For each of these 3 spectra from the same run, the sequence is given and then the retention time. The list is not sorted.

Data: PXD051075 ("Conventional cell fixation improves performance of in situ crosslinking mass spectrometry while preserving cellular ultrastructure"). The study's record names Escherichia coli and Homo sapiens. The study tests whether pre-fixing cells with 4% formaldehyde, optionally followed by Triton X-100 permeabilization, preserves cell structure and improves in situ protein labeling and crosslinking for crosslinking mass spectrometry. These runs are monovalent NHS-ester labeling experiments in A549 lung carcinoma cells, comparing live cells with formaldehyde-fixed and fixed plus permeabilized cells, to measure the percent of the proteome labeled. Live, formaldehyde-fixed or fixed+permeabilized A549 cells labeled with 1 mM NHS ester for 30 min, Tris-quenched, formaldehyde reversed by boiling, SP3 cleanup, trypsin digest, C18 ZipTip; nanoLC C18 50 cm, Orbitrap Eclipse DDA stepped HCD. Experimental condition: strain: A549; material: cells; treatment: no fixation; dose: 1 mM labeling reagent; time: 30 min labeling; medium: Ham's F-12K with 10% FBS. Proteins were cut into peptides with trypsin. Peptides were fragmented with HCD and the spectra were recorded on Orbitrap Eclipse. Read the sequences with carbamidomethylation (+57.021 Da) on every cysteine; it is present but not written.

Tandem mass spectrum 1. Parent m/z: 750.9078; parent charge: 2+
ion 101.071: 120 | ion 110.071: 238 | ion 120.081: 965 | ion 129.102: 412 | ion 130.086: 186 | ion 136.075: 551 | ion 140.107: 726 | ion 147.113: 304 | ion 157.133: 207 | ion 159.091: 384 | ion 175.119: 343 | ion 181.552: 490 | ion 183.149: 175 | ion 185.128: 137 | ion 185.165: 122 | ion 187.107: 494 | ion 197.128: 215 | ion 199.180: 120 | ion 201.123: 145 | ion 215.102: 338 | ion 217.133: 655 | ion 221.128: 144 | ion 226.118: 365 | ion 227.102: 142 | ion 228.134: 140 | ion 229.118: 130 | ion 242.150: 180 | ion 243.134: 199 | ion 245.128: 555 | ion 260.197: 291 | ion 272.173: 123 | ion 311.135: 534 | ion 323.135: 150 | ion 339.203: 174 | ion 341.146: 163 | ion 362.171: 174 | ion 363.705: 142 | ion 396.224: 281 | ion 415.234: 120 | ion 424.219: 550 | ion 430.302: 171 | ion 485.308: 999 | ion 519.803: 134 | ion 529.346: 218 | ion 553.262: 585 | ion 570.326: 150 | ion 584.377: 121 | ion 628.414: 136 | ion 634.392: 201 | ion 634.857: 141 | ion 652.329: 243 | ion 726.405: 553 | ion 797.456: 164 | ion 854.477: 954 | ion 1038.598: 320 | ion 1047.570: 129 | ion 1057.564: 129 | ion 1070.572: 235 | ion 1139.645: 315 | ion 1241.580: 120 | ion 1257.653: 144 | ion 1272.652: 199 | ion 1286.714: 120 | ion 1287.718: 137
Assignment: DVFTK[Propionyl]GYGFGLIK [very likely]
Peak assignments: 147.113 is y1, 260.197 is y2, 430.302 is y4, 634.392 is y6, 797.456 is y7, 854.477 is y8, 1038.598 is y9, 519.803 is y9^2, 1139.645 is y10, 570.326 is y10^2, 1286.714 is y11, 215.102 is b2, 362.171 is b3, 129.102 is y1-18, 130.086 is y1-17, 634.857 is y11-18^2, 187.107 is a2, 120.081 is Imm-F, 136.075 is Imm-Y, 1287.718 is y11 13C
Retention time: 165.2 min

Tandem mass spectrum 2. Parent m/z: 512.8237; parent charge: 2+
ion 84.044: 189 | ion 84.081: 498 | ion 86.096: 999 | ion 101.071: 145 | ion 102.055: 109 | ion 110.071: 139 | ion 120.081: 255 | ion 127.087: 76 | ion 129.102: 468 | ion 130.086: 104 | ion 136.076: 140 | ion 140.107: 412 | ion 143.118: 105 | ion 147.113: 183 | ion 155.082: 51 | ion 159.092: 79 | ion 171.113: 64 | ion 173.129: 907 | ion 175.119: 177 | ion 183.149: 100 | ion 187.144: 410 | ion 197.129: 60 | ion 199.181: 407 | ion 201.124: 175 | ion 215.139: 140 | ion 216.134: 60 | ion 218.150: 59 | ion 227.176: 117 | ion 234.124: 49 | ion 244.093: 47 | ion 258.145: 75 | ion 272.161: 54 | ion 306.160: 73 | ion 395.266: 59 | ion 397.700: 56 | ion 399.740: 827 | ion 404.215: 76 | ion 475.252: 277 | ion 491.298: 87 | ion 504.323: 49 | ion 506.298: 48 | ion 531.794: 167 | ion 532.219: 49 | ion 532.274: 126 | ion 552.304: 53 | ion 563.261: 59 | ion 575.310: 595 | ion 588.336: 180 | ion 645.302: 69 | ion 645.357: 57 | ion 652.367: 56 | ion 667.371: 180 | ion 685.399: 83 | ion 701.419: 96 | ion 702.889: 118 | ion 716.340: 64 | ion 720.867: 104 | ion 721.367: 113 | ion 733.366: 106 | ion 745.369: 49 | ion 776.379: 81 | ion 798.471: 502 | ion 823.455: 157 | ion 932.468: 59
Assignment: LLPLK[Propionyl]GAEK [very likely]
Peak assignments: 147.113 is y1, 404.215 is y4, 588.336 is y5, 701.419 is y6, 798.471 is y7, 399.740 is y7^2, 227.176 is b2, 129.102 is y1-18, 130.086 is y1-17, 258.145 is y2-18, 199.181 is a2, 395.266 is internal-PLK[Propionyl], 652.367 is internal-PLK[Propionyl]GAE, 84.044 is Imm-E-18, 84.081 is Imm-K-17, 86.096 is Imm-L/I, 102.055 is Imm-E
Retention time: 74.6 min

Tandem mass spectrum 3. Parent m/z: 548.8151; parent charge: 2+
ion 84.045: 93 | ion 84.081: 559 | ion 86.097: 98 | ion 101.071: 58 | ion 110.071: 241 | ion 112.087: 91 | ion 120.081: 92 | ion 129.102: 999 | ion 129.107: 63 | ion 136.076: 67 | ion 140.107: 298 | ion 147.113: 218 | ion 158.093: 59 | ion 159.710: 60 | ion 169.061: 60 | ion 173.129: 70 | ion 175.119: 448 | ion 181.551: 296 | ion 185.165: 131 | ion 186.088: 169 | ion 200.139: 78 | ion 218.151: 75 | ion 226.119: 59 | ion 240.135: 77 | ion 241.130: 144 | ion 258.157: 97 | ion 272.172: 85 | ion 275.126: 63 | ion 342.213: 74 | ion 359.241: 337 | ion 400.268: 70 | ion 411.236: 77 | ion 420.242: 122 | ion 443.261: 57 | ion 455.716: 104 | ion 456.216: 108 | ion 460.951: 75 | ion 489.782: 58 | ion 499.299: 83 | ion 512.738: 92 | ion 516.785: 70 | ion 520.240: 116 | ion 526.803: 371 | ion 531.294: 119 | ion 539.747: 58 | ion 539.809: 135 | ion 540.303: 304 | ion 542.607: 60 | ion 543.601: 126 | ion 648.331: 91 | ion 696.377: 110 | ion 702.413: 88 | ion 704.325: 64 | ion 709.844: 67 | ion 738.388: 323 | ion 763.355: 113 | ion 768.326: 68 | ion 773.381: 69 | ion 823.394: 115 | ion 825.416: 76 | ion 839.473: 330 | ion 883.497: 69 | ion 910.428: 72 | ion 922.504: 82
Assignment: TRHTLEK[Propionyl]R [very likely]
Peak assignments: 175.119 is y1, 359.241 is y2, 702.413 is y5, 839.473 is y6, 420.242 is y6^2, 258.157 is b2, 738.388 is b6, 922.504 is b7, 158.093 is y1-17, 342.213 is y2-17, 411.236 is y6-18^2, 489.782 is y7-17^2, 241.130 is b2-17, 539.809 is precursor-18^2, 540.303 is precursor-17^2, 84.045 is Imm-E-18, 86.097 is Imm-L/I, 110.071 is Imm-H, 112.087 is Imm-R-17
Retention time: 9.1 min